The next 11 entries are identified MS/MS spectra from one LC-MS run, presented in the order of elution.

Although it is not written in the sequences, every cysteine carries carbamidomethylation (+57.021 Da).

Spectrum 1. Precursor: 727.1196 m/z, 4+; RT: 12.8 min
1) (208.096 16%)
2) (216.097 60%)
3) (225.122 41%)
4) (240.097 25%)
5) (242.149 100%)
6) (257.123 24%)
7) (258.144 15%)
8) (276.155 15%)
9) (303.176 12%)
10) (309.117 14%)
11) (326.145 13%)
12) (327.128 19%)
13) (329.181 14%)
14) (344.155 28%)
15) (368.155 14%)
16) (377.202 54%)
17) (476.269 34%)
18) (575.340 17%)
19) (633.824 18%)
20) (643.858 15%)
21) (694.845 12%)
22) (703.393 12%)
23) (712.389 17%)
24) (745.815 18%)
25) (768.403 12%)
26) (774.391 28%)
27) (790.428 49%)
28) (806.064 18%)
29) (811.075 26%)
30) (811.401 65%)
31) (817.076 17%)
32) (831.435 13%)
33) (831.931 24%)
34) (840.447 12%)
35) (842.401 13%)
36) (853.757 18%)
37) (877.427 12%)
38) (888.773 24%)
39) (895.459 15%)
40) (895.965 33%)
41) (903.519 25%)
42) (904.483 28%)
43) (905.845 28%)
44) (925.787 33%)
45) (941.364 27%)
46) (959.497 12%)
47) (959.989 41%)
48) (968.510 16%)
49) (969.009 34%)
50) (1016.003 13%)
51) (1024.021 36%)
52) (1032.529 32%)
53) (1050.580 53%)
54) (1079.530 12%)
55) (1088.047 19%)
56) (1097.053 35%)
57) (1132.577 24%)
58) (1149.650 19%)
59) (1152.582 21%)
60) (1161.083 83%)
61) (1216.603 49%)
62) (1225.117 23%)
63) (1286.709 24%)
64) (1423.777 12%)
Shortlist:
#1 IQSQQGAEQQQQQHHVFISQVVTEK (99%)
Peak labels:
mz,ion
242.149,b(2)
1161.083,y(20)²⁺
216.097,QS internal
377.202,y(3)
1050.580,y(9)
1216.603,y(21)-NH3²⁺
790.428,y(7)
959.989,y(16)-NH3²⁺
225.122,b(2)-NH3
1024.021,y(17)-NH3²⁺
1097.053,y(18)²⁺
476.269,y(4)
969.009,y(16)²⁺ M+1
895.965,y(15)-NH3²⁺
1032.529,y(17)²⁺
904.483,y(15)²⁺
344.155,QSQ internal
774.391,y(20)³⁺
903.519,y(8)
831.931,y(14)-NH3²⁺
888.773,y(23)³⁺
1286.709,y(11)
1132.577,y(19)²⁺
257.123,QQ internal
1225.117,y(21)²⁺
1152.582,y(20)-NH3²⁺
1088.047,y(18)-H2O²⁺
1149.650,y(10)
817.076,y(21)³⁺
712.389,y(12)²⁺
575.340,y(5)
968.510,y(16)²⁺
895.459,y(15)-H2O²⁺
258.144,y(2)-H2O
276.155,y(2)
643.858,y(11)²⁺
329.181,b(3)
842.401,b(8)
831.435,y(14)-H2O²⁺
326.145,QSQ-H2O internal
703.393,y(6)
1423.777,y(12)
840.447,y(14)²⁺
959.497,y(16)-H2O²⁺

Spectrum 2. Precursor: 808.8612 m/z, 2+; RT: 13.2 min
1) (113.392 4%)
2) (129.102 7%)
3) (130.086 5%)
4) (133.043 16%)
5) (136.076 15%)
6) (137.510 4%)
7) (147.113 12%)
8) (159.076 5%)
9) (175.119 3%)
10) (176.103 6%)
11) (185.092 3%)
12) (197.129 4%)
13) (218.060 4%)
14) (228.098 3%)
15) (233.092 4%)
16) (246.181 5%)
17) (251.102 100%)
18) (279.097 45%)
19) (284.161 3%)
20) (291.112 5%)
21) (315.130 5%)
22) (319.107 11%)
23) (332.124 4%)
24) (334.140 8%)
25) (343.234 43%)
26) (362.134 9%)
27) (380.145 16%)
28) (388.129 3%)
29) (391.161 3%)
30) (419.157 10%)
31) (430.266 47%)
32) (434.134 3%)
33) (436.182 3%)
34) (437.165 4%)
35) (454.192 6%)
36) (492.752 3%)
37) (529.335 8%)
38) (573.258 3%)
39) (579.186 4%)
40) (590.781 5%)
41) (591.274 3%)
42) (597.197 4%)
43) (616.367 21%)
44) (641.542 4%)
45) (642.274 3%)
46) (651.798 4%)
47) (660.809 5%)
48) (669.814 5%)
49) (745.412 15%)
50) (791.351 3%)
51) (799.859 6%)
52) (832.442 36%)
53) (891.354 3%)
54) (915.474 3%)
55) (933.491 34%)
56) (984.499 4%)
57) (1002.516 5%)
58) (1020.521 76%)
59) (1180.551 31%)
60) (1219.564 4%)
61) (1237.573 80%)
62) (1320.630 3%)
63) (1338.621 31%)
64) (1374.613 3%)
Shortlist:
#1 DYTGCSTSESVSPVK (99%)
Peak labels:
mz,ion
251.102,a(2)
1237.573,y(12)
1020.521,y(10)
430.266,y(4)
279.097,b(2)
343.234,y(3)
832.442,y(8)
933.491,y(9)
1180.551,y(11)
1338.621,y(13)
616.367,y(6)
133.043,Imm-C(cam)
380.145,b(3)
745.412,y(7)
136.076,Imm-Y
147.113,y(1)
319.107,TGC internal
419.157,b(4)-H2O
362.134,b(3)-H2O
529.335,y(5)
129.102,y(1)-H2O
799.859,precursor-H2O²⁺
246.181,y(2)
660.809,y(13)-H2O²⁺
590.781,y(11)²⁺
1002.516,y(10)-H2O
669.814,y(13)²⁺
159.076,TG internal
130.086,y(1)-NH3
218.060,GC internal
597.197,b(5)
579.186,b(5)-H2O
437.165,b(4)
1219.564,y(12)-H2O
197.129,PV internal
284.161,VSP internal
915.474,y(9)-H2O
185.092,SP internal

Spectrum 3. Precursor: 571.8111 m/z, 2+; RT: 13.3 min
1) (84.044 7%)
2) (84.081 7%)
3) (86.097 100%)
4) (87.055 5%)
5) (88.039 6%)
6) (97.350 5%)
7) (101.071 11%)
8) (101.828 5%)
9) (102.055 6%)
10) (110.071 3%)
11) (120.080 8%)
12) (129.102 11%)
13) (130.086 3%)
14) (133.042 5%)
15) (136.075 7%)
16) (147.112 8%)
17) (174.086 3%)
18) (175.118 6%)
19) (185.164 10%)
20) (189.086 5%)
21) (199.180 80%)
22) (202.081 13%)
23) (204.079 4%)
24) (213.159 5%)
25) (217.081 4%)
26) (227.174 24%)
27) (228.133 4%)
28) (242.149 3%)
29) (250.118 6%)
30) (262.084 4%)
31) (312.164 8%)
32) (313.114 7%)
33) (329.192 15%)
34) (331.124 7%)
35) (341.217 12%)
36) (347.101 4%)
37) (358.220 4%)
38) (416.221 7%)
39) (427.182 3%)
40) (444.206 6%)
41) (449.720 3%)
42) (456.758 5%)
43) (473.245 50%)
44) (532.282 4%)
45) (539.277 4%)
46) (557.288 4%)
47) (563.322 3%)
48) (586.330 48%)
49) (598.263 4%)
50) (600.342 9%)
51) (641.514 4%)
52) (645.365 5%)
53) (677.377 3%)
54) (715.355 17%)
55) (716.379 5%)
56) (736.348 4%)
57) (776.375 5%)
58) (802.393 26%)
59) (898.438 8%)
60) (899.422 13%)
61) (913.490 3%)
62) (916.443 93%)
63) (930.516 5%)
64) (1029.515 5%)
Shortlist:
#1 LINSELGSPGR (99%)
Peak labels:
mz,ion
86.097,Imm-L/I
916.443,y(9)
199.180,a(2)
473.245,y(5)
586.330,y(6)
227.174,b(2)
329.192,y(3)
899.422,y(9)-NH3
202.081,NS internal
341.217,b(3)
312.164,y(3)-NH3
898.438,y(9)-H2O
84.044,Imm-E-H2O
331.124,NSE internal
416.221,y(4)
313.114,NSE-H2O internal
102.055,Imm-E
175.118,y(1)
444.206,INSE internal
189.086,SE-CO internal
87.055,Imm-N
228.133,IN internal
217.081,SE internal
539.277,b(5)-H2O
557.288,b(5)
449.720,y(9)-H2O²⁺
174.086,NS-CO internal

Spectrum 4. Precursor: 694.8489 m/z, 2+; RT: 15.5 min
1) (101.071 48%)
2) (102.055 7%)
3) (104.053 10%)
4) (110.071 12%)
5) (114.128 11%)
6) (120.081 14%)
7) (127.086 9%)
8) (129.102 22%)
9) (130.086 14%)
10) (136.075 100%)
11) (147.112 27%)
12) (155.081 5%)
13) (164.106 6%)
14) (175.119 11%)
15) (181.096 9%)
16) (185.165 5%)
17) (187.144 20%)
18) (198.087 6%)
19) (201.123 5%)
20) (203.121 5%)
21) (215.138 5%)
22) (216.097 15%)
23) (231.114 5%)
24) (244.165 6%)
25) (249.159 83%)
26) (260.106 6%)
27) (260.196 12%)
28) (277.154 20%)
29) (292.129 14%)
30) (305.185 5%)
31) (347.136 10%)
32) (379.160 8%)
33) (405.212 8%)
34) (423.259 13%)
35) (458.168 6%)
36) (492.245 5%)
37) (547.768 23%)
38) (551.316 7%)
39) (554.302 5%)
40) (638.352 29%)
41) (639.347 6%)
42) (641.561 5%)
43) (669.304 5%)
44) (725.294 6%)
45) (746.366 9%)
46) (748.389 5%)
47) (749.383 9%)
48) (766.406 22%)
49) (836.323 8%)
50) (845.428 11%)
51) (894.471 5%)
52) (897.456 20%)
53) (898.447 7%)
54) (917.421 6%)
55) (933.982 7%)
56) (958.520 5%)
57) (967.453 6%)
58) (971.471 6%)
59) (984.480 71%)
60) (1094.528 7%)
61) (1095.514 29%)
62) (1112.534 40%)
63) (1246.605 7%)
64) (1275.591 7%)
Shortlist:
#1 LYQSMQSQYLK (99%)
Peak labels:
mz,ion
136.075,Imm-Y
249.159,a(2)
984.480,y(8)
101.071,Imm-Q
1112.534,y(9)
638.352,y(5)
1095.514,y(9)-NH3
147.112,y(1)
547.768,y(9)-H2O²⁺
129.102,y(1)-H2O
766.406,y(6)
897.456,y(7)
277.154,b(2)
216.097,QS internal
292.129,YQ internal
130.086,y(1)-NH3
423.259,y(3)
260.196,y(2)
104.053,Imm-M
347.136,QSM internal
749.383,y(6)-NH3
379.160,YQS internal
405.212,b(3)
551.316,y(4)
1094.528,y(9)-H2O
1275.591,y(10)
198.087,QS-H2O internal
260.106,MQ internal
967.453,y(8)-NH3
492.245,b(4)
748.389,y(6)-H2O

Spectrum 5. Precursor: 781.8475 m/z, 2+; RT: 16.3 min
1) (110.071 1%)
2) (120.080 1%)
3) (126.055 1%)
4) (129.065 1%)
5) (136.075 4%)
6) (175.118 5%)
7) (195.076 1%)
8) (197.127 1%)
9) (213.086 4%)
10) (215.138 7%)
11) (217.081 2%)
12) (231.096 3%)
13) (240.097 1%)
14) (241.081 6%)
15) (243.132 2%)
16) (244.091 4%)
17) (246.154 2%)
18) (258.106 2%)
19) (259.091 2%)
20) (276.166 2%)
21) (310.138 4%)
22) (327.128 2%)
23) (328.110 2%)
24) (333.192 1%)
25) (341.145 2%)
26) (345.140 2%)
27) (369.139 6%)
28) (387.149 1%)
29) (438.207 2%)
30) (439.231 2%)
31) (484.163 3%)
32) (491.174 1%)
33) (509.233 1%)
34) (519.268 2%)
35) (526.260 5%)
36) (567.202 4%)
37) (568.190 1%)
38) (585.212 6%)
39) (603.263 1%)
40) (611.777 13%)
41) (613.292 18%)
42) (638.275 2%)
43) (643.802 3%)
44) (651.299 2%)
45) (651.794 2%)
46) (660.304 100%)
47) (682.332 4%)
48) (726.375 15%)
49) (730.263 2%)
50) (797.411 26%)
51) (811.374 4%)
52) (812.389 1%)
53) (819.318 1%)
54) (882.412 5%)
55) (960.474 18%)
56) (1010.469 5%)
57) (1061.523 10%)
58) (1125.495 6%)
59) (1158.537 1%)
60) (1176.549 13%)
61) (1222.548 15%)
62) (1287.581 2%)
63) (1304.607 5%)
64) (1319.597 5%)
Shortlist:
#1 EEQDTYALSSYTR (90%)
Peak labels:
mz,ion
797.411,y(7)
960.474,y(8)
613.292,y(5)
726.375,y(6)
1176.549,y(10)
1061.523,y(9)
369.139,b(3)-H2O
241.081,b(2)-H2O
585.212,b(5)-H2O
526.260,y(4)
175.118,y(1)
1304.607,y(11)
244.091,QD internal
136.075,Imm-Y
231.096,a(2)
643.802,y(11)-H2O²⁺
484.163,b(4)-H2O
259.091,b(2)
327.128,QDT-H2O internal
258.106,EQ internal
217.081,DT internal
345.140,QDT internal
439.231,y(3)
276.166,y(2)
1287.581,y(11)-NH3
387.149,b(3)
1158.537,y(10)-H2O
509.233,y(4)-NH3
240.097,EQ-H2O internal
819.318,b(7)-H2O
Likely co-fragmented peptide: ELPPDQAEYCIAR, 2+, precursor 781.37. Ions: b(2) 243.132, y(2) 246.154, y(4) 519.268, y(5) 682.332, y(6) 811.374, y(7) 882.412, y(8) 1010.469, y(9) 1125.495, y(10) 1222.548, y(11) 1319.597

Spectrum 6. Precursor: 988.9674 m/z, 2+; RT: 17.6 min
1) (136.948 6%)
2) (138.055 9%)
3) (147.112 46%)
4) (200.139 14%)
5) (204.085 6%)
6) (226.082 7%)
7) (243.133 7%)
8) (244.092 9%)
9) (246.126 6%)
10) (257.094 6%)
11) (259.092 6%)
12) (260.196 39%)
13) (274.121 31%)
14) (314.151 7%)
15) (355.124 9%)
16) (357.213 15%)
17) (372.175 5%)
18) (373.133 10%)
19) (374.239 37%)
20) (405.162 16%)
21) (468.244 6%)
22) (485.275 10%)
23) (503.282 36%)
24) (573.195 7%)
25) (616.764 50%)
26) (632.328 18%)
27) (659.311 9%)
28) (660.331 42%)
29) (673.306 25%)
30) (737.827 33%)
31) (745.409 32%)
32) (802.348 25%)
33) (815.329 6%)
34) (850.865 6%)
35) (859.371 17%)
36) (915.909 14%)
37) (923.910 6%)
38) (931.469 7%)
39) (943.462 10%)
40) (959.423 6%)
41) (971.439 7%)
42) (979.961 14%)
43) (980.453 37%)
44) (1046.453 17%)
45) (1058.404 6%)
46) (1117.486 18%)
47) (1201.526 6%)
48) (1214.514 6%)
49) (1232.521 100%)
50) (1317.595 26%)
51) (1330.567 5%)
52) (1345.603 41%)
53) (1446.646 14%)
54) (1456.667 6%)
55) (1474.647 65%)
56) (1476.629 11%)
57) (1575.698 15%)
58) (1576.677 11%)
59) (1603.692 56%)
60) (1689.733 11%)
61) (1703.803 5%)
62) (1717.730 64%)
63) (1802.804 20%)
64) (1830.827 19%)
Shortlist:
#1 LCMVRPCEADLEENIK (99%)
Peak labels:
mz,ion
1232.521,b(10)
1474.647,b(12)
1717.730,b(14)
1603.692,b(13)
616.764,b(10)²⁺
147.112,y(1)
660.331,b(5)
1345.603,b(11)
260.196,y(2)
980.453,precursor-NH3²⁺
374.239,y(3)
503.282,y(4)
737.827,b(12)²⁺
745.409,y(6)
274.121,b(2)
1317.595,y(11)
802.348,b(13)²⁺
673.306,b(11)²⁺
1830.827,b(15)
1117.486,b(9)
632.328,y(5)
1046.453,b(8)
859.371,b(14)²⁺
405.162,b(3)
357.213,y(3)-NH3
1575.698,a(13)
979.961,precursor-H2O²⁺
915.909,b(15)²⁺
1446.646,a(12)
1689.733,a(14)
373.133,EEN internal
485.275,y(4)-H2O
355.124,EEN-H2O internal
244.092,EN internal
931.469,y(8)
226.082,EN-H2O internal
243.133,LE internal
573.195,PCEAD internal
923.910,y(15)-NH3²⁺
259.092,EE internal
1214.514,b(10)-H2O
246.126,a(2)
1703.803,y(14)
372.175,LEE internal

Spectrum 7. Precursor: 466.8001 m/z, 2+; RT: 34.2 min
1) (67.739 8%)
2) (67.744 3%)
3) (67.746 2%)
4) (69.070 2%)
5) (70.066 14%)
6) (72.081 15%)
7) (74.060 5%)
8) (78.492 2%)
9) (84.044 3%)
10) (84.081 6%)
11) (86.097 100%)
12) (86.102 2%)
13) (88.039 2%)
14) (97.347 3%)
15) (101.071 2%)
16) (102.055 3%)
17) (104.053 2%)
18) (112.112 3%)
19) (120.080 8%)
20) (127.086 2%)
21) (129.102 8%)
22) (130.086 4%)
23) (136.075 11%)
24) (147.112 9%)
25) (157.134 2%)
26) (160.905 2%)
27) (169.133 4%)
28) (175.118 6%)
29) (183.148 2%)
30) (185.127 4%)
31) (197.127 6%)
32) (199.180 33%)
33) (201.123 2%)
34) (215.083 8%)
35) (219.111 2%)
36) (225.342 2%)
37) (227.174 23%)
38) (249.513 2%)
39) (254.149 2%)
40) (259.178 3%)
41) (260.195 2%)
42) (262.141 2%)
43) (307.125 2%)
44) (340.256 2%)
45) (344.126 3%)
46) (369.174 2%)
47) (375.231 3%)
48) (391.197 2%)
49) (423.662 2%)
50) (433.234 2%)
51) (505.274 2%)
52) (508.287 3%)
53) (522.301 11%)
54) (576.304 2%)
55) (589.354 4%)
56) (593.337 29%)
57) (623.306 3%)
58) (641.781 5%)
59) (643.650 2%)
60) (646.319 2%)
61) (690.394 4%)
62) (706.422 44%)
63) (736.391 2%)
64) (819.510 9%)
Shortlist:
#1 ILIAFISR (99%)
Peak labels:
mz,ion
86.097,Imm-L/I
706.422,y(6)
199.180,a(2)
593.337,y(5)
227.174,b(2)
522.301,y(4)
819.510,y(7)
120.080,Imm-F
175.118,y(1)
185.127,IA internal
375.231,y(3)
505.274,y(4)-NH3
219.111,AF internal
340.256,b(3)
157.134,IA-CO internal
201.123,IS internal

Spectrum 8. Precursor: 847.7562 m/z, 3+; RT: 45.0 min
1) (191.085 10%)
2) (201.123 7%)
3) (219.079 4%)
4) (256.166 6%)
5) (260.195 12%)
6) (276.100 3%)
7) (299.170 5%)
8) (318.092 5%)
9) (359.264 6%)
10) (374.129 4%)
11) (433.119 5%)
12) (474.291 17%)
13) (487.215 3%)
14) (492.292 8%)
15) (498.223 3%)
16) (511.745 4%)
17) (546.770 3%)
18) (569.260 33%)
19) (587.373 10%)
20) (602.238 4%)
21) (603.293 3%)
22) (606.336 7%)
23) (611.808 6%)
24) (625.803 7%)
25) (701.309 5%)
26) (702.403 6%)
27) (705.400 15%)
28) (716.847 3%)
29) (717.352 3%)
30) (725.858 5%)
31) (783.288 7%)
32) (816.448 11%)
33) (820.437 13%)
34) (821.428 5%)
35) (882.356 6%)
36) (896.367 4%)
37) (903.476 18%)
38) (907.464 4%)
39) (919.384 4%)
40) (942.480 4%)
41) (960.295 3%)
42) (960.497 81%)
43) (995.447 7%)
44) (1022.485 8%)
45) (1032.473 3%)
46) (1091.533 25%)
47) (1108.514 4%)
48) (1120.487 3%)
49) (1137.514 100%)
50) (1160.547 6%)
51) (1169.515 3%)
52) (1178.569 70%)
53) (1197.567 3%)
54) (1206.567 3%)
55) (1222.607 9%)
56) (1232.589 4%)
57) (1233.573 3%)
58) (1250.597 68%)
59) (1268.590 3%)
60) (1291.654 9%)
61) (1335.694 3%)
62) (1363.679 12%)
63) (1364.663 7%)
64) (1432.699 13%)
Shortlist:
#1 AAIVHNVDSDDLISMGSNDIDVLK (99%)
Peak labels:
mz,ion
1137.514,b(11)
960.497,y(9)
1178.569,y(11)
1250.597,b(12)
569.260,b(11)²⁺
1091.533,y(10)
903.476,y(8)
474.291,y(4)
705.400,b(7)
820.437,b(8)
1432.699,b(14)-H2O
1363.679,b(13)
260.195,y(2)
816.448,y(7)
191.085,SM-CO internal
587.373,y(5)
1222.607,a(12)
1291.654,y(12)
1022.485,b(10)
492.292,b(5)
606.336,b(6)
625.803,b(12)²⁺
201.123,IS internal
359.264,y(3)
702.403,y(6)
256.166,b(3)
1160.547,y(11)-H2O
433.119,DSDD internal
318.092,DSD internal
725.858,b(14)²⁺
219.079,SM internal
907.464,b(9)
942.480,y(9)-H2O
374.129,GSND internal
511.745,b(10)²⁺
1232.589,b(12)-H2O
1120.487,b(11)-NH3
1335.694,a(13)
717.352,b(14)-NH3²⁺
1233.573,b(12)-NH3
276.100,SMG internal
716.847,b(14)-H2O²⁺

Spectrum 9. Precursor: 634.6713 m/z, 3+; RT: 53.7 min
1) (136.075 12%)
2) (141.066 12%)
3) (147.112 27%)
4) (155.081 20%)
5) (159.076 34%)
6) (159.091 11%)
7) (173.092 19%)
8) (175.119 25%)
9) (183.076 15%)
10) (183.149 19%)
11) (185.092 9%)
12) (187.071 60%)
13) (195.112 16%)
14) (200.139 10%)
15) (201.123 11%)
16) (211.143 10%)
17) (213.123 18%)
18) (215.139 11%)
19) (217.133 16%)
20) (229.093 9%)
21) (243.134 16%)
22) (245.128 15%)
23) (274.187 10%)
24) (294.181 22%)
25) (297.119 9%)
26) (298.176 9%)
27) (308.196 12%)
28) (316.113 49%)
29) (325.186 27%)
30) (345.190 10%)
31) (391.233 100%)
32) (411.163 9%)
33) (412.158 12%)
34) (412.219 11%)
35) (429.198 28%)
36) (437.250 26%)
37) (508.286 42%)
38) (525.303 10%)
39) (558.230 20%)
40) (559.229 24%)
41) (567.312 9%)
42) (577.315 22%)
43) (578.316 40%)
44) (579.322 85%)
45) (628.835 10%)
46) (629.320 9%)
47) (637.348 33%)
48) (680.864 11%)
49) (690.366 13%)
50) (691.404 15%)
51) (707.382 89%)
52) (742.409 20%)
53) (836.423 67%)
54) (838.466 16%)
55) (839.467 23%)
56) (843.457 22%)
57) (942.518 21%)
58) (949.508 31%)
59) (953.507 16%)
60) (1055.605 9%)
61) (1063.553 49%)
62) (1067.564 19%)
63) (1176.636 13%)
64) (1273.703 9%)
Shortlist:
#1 GEELLSPLNLEQAAYVR (99%)
Peak labels:
mz,ion
707.382,y(6)
579.322,y(5)
836.423,y(7)
187.071,b(2)
316.113,b(3)
1063.553,y(9)
508.286,y(4)
159.076,a(2)
637.348,y(11)²⁺
949.508,y(8)
429.198,b(4)
325.186,PLN internal
437.250,y(3)
175.119,y(1)
183.149,PL-CO internal
243.134,EL internal
1176.636,y(10)
136.075,Imm-Y
215.139,EL-CO internal
680.864,y(12)²⁺
201.123,LS internal
412.219,SPLN internal
274.187,y(2)
211.143,PL internal
628.835,y(11)-NH3²⁺
298.176,LSP internal
185.092,SP internal
629.320,b(6)
567.312,PLNLE internal

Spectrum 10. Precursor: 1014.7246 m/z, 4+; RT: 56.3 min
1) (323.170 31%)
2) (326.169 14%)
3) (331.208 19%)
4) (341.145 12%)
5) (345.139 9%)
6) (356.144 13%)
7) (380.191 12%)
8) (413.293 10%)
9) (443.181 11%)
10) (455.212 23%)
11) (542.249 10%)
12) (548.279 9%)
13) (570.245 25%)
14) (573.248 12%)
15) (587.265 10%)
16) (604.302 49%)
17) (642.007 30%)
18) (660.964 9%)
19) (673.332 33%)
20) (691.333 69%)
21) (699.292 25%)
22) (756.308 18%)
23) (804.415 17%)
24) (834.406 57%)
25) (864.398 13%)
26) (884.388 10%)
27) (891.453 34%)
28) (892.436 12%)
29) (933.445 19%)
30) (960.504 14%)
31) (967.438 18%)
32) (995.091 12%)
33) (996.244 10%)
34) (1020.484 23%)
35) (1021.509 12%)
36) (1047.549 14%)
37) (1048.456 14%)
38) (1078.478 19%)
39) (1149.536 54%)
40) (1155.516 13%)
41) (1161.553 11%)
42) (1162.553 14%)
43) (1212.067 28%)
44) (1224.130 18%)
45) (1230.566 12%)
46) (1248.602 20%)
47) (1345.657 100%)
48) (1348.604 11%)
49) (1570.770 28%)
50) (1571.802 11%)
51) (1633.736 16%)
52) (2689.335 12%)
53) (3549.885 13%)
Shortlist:
#1 MLFSPEEVDLSQEQPQDTQEGPPQPVEESLSGSEVGR (90%)
Peak labels:
mz,ion
1345.657,y(13)
691.333,y(7)
834.406,y(16)²⁺
1149.536,y(11)
604.302,y(6)
891.453,y(9)
673.332,y(13)²⁺
323.170,PPQ internal
1570.770,y(15)
1212.067,y(23)²⁺
699.292,PQDTQE internal
1020.484,y(10)
455.212,PEEV internal
331.208,y(3)
933.445,b(8)
804.415,y(8)
1633.736,b(14)
1048.456,b(9)
1162.553,b(10) M+1
326.169,PVE internal
356.144,PEE internal
1230.566,b(11)-H2O
380.191,GPPQ internal
341.145,PQD internal
1161.553,b(10)
542.249,PVEES internal
345.139,SQE internal

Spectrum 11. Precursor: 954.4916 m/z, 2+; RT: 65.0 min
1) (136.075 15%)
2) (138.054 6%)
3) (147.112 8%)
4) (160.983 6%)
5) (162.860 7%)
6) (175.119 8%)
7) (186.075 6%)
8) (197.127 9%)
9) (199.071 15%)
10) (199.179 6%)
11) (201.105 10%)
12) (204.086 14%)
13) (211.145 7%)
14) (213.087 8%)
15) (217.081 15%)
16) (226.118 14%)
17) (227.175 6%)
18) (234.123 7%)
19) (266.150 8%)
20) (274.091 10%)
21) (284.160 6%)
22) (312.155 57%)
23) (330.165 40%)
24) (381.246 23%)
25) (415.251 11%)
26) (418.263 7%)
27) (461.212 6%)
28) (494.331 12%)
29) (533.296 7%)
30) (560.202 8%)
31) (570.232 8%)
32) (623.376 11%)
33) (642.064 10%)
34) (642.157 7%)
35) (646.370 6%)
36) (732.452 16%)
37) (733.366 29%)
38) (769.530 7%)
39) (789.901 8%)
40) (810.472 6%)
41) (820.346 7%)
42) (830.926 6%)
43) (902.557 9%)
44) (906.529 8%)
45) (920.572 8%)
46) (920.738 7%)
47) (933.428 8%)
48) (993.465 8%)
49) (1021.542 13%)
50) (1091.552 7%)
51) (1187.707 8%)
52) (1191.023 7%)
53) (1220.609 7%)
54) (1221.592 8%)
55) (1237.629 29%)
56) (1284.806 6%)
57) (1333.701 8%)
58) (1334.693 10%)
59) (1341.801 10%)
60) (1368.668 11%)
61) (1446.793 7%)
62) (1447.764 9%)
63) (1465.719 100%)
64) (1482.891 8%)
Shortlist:
#1 ESLLPMSEDFLLDALSK (99%)
Peak labels:
mz,ion
1465.719,y(13)
312.155,b(3)-H2O
330.165,b(3)
733.366,y(13)²⁺
1237.629,y(11)
199.071,b(2)-H2O
217.081,b(2)
1368.668,y(12)
147.112,y(1)
560.202,PMSED internal
906.529,y(8)
789.901,y(14)²⁺
211.145,LP internal
533.296,y(5)
1220.609,y(11)-NH3
418.263,y(4)
199.179,LL-CO internal
227.175,LL internal
646.370,y(6)

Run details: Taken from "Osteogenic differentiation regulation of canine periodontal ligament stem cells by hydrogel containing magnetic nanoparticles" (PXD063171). Source organism: Canis lupus lupus. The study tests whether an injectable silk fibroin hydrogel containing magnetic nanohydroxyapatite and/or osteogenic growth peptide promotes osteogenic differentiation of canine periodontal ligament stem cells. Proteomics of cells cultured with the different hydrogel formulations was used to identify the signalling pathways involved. Conditions of this sample: material: periodontal ligament stem cells. The protein sample was treated with trypsin for digestion. Analysis was carried out on Q Exactive.